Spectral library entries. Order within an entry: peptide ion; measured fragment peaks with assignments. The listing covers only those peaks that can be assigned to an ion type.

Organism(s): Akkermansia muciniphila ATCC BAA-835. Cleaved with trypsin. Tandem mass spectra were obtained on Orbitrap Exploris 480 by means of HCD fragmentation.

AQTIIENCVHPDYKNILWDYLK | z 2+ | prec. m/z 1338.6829
[129.1015, 0.08] y1-H2O
[147.1125, 0.12] y1
[159.0922, 0.06] imm(W)
[183.0765, 0.04] b2-NH3
[200.1027, 0.19] b2
[215.1400, 0.05] int. TI
[260.1967, 0.08] y2
[283.1400, 0.19] b3-H2O
[301.1500, 0.35] b3
[328.2218, 0.04] int. TII
[386.2399, 0.08] a4
[396.2238, 0.37] b4-H2O
[414.2343, 0.27] b4
[423.2598, 0.43] y3
[465.1768, 0.06] int. WDY
[499.3263, 0.07] a5
[509.3083, 0.08] b5-H2O
[527.3181, 0.10] b5
[538.2867, 0.37] y4
[638.3533, 0.08] b6-H2O
[656.3601, 0.10] b6
[724.3660, 0.50] y5
[753.3766, 0.05] b7-NH3
[770.4055, 0.07] b7
[837.4478, 0.32] y6
[852.9391, 0.06] y13++
[855.4057, 0.05] b8-H2O
[856.3980, 0.05] b8-NH3
[873.4152, 0.17] b8
[920.4626, 0.07] b16++
[950.5365, 0.07] y7
[954.4748, 0.11] b9-H2O
[955.4591, 0.09] b9-NH3
[972.4838, 0.18] b9
[1010.9999, 0.17] y16++
[1064.5696, 0.20] y8
[1075.5219, 0.16] y17++
[1081.5457, 0.26] a10
[1091.5400, 0.07] b10-H2O
[1092.5186, 0.08] b10-NH3
[1109.5406, 0.94] b10
[1127.5548, 0.21] b19++
[1132.0658, 0.16] y18++
[1188.6111, 0.08] y19++
[1192.6688, 0.09] y9
[1209.0884, 0.21] b20++
[1239.1379, 0.16] y20++
[1257.1246, 0.06] b21-NH3++
[1265.6235, 0.24] b21++
[1329.6738, 0.48] precursor-H2O++
[1355.7390, 0.26] y10
[1470.7703, 0.07] y11
[1484.7010, 0.08] b13
[1549.8014, 0.05] y12-H2O
[1567.8154, 1.00] y12
[1612.7646, 0.08] b14
[1704.8843, 0.26] y13
[1803.9478, 0.05] y14
[1839.9281, 0.09] b16
[1952.9877, 0.11] b17
[2150.0498, 0.05] y17
Match confidence: 0.99

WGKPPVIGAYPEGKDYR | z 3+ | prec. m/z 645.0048
[102.0547, 0.04] imm(E)
[136.0754, 0.38] imm(Y)
[159.0913, 0.20] imm(W)
[175.1184, 0.12] y1
[186.1235, 0.14] int. GK
[294.1795, 0.06] int. PPV
[338.1825, 0.50] y2
[355.1748, 0.13] b3-NH3
[372.2008, 0.06] b3
[407.2632, 0.07] int. PPVI
[418.2425, 0.05] b8++
[432.7143, 0.38] y7++
[453.7552, 0.07] b9++
[514.2411, 0.05] y8++
[521.2713, 0.12] y14+++
[535.3192, 0.07] int. PPVIGA
[638.3231, 0.15] y5
[665.3727, 0.07] b6
[732.8804, 0.15] y13++
[767.3691, 0.14] y6
[772.4019, 0.04] y14-H2O++
[781.4037, 1.00] y14++
[798.4033, 0.05] b15++
[835.4711, 0.04] b8
[847.3983, 0.04] y7-NH3
[864.4203, 0.72] y7
[873.9570, 0.04] y16++
[906.5085, 0.32] b9
[1027.4857, 0.09] y8
[1069.5819, 0.09] b10
[1098.5072, 0.04] y9
[1155.5381, 0.17] y10
[1268.6223, 0.08] y11
Match confidence: 0.99